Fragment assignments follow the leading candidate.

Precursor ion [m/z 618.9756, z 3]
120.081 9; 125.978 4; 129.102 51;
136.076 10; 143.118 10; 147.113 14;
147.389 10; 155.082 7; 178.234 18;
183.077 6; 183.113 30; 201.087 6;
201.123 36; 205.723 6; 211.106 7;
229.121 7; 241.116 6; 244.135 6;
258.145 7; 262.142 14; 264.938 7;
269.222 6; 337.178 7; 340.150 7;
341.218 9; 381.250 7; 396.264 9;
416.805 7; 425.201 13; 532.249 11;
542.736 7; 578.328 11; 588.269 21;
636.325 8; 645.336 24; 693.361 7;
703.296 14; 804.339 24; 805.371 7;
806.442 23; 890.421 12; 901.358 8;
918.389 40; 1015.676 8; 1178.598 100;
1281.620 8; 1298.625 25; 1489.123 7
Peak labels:
ion	m/z
y1 +K	147.113
y2 +D	262.142
y3 +Y	425.201
y4 +Y	588.269
y5 +N(deam)	703.296
y6 +T	804.339
y7 +N	918.389
y11	1298.625
b2 +EV	229.121
y1-H2O	129.102
y7-NH3	901.358
y11-NH3	1281.620
b2-H2O	211.106
b3-H2O	340.150
b6-H2O	636.325
b7-H2O	693.361
b8-H2O	806.442
a2	201.123
int. PG	155.082
int. EA-H2O	183.077
int. EA	201.087
int. LIN	341.218
int. PGLI	381.250
int. KPGL	396.264
immonium Y	136.076
First choice: EVEAKPGLINTN(deam)YYDK - 99%
Monoisotopic mass: 1853.9047 Da
Precursor mass error: +0.1 ppm
Cleavages seen: 9 of 15
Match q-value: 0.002
Protein's organism: Trichoplusia ni

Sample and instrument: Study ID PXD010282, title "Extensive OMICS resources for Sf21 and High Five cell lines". The study covers Spodoptera frugiperda and Trichoplusia ni. Protein cleavage by trypsin. The software merged each recognised isotope cluster into one peak at charge 1.